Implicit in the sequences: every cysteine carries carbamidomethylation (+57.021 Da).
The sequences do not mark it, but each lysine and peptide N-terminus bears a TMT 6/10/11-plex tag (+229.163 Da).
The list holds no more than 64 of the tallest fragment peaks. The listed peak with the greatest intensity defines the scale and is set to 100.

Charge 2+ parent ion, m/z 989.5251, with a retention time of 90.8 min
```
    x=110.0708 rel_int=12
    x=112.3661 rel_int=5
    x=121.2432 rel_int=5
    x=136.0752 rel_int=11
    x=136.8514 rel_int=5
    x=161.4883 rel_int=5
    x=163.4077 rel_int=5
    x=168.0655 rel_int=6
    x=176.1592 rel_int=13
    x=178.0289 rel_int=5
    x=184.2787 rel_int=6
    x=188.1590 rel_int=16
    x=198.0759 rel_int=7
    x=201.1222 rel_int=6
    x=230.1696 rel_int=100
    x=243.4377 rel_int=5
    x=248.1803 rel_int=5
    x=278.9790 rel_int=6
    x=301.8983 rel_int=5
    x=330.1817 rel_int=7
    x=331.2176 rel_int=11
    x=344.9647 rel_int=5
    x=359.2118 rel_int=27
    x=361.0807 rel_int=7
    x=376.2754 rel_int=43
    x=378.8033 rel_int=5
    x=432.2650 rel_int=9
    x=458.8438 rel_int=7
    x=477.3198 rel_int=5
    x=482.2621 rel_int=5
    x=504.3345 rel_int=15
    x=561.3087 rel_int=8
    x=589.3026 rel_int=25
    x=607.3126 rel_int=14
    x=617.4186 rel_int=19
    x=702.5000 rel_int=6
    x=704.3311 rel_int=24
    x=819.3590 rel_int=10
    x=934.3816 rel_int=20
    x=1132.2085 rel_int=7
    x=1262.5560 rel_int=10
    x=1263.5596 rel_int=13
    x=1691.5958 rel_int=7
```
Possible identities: {"ETEN[Deamidated]DDLTNVIQK": "high"}
PTMs: deamidation on N4 | Chemical formula: C78[13C]8H142N18[15N]2O32 | Monoisotopic mass: 1977.0308 Da | Mass error: +2.4 ppm | Intensity explained: 62% | Bond coverage: 9 of 12 | Source protein: Importin-7 (IPO7, O95373) | Protein positions: 552-564 | Organism: Homo sapiens
Assigned peaks:
230.1696  tag ion
331.2176  a1
359.2118  b1
376.2754  y1
432.2650  a2
504.3345  y2
561.3087  a3
589.3026  b3
617.4186  y3
704.3311  b4
819.3590  b5
934.3816  b6
1262.5560  b9
1263.5596  b9 M+1

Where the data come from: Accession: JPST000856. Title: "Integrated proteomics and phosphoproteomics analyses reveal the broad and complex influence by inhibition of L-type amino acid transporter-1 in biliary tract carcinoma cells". The sample was obtained from Homo sapiens. Recorded for this sample: strain: KKU-100; material: biliary tract cancer cells; extract: whole proteome. Digestion was done with trypsin. The spectra were recorded on Q Exactive.